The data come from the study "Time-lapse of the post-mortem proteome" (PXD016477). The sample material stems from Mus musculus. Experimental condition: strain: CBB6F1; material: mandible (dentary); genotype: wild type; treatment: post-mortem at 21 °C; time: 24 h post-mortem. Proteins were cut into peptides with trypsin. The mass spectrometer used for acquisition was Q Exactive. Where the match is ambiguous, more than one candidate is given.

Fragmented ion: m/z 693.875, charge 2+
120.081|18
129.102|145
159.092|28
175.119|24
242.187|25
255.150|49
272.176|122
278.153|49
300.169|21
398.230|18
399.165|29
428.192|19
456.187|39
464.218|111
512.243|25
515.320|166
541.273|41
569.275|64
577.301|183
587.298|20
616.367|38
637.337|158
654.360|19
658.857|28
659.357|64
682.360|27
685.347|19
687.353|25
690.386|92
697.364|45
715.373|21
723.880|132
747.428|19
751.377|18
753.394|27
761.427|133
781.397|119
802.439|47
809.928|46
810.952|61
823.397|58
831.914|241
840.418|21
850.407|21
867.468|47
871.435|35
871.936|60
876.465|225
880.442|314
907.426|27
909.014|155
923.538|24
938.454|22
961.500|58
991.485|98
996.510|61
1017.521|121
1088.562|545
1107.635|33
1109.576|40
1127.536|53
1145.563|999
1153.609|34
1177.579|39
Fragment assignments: 129.102 = y1-H2O+ | 159.092 = immonium W | 242.187 = b2+ | 272.176 = int WI-CO | 278.153 = y2+ | 300.169 = int WI | 399.165 = int PDW | 456.187 = int GPDW | 464.218 = y4+ | 577.301 = y5+ | 637.337 = y11++ | 682.360 = int PDWILG | 690.386 = y6+ | 697.364 = b6+ | 876.465 = y7+ | 923.538 = b8+ | 991.485 = y8+ | 1088.562 = y9+ | 1145.563 = y10+
Match: LKGPDWILGEMK 0.99
Modified residues: none | Theoretical neutral mass: 1385.7377 Da | Matched intensity: 52% | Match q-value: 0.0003 | Source protein: NADH dehydrogenase [ubiquinone] flavoprotein 1, mitochondrial (Ndufv1, Q91YT0) | Residues: 70-81 | Precursor neutral mass: 1385.735 Da